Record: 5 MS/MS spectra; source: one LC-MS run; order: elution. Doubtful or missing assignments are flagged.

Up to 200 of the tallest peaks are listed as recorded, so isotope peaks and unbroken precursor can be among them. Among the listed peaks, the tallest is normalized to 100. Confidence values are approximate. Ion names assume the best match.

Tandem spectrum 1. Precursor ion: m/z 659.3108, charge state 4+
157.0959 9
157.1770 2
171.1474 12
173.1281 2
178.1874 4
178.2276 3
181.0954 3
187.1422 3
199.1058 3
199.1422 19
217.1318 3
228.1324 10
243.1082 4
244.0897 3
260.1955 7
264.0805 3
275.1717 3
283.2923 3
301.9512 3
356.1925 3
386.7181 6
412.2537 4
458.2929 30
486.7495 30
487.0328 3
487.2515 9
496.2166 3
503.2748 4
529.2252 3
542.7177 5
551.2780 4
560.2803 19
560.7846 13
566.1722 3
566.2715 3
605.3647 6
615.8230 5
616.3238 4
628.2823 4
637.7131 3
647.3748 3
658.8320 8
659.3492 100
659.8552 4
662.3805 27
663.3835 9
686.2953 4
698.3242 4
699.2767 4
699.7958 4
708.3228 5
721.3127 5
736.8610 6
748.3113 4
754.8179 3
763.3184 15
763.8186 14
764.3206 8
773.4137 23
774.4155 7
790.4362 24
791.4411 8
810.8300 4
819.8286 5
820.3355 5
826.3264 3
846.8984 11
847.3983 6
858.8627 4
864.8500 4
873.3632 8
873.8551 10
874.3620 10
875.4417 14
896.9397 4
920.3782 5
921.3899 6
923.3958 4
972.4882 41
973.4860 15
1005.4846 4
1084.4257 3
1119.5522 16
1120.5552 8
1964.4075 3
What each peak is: y2 +IK = 260.20; y4 +PT = 458.29; y5 +F = 605.36; y6 +G = 662.38; y7 +Q = 790.44; b2 +VG = 157.10; b3 +A = 228.13; b6 +VD[Cation:Fe]A = 566.17; b14²⁺ = 699.28; b15²⁺ +Q = 763.32; b17²⁺ +YG = 873.36; y7-NH3 = 773.41; y7-H2O²⁺ = 386.72; b17-NH3²⁺ = 864.85; int(GGQ) = 243.11; int(LGGQ) = 356.19; y6 13C = 663.38; b15²⁺ 13C = 763.82; b15²⁺ 13C2 = 764.32; y7-NH3 13C = 774.42; y7 13C = 791.44
Match: VGAVDADKHHSLGGQYGVQGFPTIK and an iron(III) ion in place of three protons (+52.911 Da), position not fixed by the fragments
Est. probability: 40%
Lower-ranked matches: other 60%

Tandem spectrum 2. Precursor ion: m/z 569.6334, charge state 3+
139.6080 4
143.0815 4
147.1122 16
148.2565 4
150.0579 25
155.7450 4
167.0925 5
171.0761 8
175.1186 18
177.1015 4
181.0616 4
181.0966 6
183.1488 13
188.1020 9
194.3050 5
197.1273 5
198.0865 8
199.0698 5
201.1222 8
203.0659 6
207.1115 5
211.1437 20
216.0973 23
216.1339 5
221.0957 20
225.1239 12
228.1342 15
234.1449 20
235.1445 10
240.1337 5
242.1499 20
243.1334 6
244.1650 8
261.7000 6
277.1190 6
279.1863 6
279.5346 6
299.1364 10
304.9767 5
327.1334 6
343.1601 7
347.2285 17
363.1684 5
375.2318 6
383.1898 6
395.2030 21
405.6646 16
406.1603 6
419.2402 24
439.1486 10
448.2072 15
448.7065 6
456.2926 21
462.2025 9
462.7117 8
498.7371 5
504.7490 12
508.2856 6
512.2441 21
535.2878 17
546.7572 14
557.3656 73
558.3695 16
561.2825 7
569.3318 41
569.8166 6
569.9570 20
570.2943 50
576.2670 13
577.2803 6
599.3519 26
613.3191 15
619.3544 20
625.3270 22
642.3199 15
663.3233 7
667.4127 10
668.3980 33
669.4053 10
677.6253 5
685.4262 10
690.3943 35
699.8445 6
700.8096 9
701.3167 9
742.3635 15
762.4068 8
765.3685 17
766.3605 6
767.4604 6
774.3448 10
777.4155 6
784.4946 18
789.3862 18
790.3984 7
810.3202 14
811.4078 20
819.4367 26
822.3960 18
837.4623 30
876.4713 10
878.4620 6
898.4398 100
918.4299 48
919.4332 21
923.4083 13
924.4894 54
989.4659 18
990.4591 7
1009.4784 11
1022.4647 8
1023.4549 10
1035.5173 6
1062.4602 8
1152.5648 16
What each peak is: y1 +K = 147.11; y2 +S = 234.14; y3 +I = 347.23; y5 +PI = 557.37; y5²⁺ = 279.19; y6 +Q = 685.43; y7 +V = 784.49; b3 +KKE[Cation:Fe] = 439.15; b6 +LEE = 810.32; b6²⁺ = 405.66; b7 +I = 923.41; b7²⁺ = 462.20; b8 +V = 1022.46; y2-H2O = 216.13; y6-H2O = 667.41; y6-NH3 = 668.40; y7-NH3 = 767.46; y5 13C = 558.37; y6-NH3 13C = 669.41
Match: KKELEEIVQPIISK, carrying an iron(III) ion in place of three protons (+52.911 Da) at an undetermined site
Est. probability: 90%
Source protein: Endoplasmic reticulum chaperone BiP (HSPA5, P11021); Position in protein: 620-633

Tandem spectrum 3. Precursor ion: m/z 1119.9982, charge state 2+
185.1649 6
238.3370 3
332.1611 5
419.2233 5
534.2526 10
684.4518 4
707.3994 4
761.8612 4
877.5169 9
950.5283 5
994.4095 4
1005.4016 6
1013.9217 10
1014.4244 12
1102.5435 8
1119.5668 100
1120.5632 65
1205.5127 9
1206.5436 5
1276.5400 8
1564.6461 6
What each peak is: y5 = 419.22; y6 +N[Deamidated] = 534.25; y12 = 1205.51; y13 +A = 1276.54; y15 +C[Carbamidomethyl]Q = 1564.65; y19²⁺ = 1013.92; b11 = 1206.54; y19-NH3²⁺ = 1005.40; a2 = 185.16; int(PSF) = 332.16; y19²⁺ 13C = 1014.42
Match: VIPSFMC[Carbamidomethyl]QAGDFTNHN[Deamidated]GTGGK
Est. probability: 90%
Modifications: carbamidomethylation on C7 and deamidation on N16; Error: -0.7 ppm; Bond coverage: 7 of 20; Source protein: Peptidyl-prolyl cis-trans isomerase F, mitochondrial (PPIF, P30405); Position in protein: 98-118

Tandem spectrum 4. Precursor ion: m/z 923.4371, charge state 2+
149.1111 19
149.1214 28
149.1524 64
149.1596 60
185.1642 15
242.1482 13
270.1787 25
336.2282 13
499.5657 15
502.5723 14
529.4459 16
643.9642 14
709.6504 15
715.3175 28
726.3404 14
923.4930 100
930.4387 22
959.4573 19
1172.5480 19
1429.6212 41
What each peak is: y6 = 726.34; y8 +FG = 930.44; y10 +NQ = 1172.55; y12 +PC[Carbamidomethyl] = 1429.62; y12²⁺ = 715.32; b3 +VLG = 270.18; a2 = 185.16
Match: VLGFPC[Carbamidomethyl]NQFGHQENAK
Est. probability: 90%
Modifications: carbamidomethylation on C6; Error: -1.7 ppm; Bond coverage: 5 of 15; Source protein: Glutathione peroxidase 1 (GPX1, P07203); Position in protein: 73-88; Peptide ends: one end was not made by the enzyme

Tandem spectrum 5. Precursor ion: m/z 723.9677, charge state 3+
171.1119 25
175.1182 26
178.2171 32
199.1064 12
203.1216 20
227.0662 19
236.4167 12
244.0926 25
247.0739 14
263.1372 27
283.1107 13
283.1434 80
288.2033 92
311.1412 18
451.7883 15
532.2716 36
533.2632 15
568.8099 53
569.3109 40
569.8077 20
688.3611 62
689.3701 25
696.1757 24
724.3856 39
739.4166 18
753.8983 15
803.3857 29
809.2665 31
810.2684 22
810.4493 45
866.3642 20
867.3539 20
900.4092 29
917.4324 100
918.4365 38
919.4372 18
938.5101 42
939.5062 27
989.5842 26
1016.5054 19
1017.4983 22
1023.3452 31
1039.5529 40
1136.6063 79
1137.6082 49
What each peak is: y1 +R = 175.12; y2 +L = 288.20; y4 +ED = 532.27; y6 +GV = 688.36; y7 +D = 803.39; y8 +N = 917.43; y9 +V = 1016.51; b2 +DQ = 244.09; b6 = 696.18; b7 +L = 809.27; b9 +VD = 1023.35; y8-NH3 = 900.41; b2-NH3 = 227.07; int(DM) = 247.07; y6 13C = 689.37; b7 13C = 810.27; y8 13C = 918.44; y8 13C2 = 919.44
Match: DQQEAALVDMVNDGVEDLR, carrying an iron(III) ion in place of three protons (+52.911 Da) at an undetermined site
Est. probability: 90%
Source protein: Glutathione S-transferase P (GSTP1, P09211); Position in protein: 83-101

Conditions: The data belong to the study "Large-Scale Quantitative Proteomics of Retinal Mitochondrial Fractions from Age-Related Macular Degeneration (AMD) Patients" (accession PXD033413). Organism(s): Homo sapiens. Experimental condition: material: retinal pigment epithelium, organelle-enriched fraction; clinical group: no AMD (Minnesota Grading System stage 1). The sample was digested using trypsin. Spectra were acquired on Orbitrap Fusion Lumos.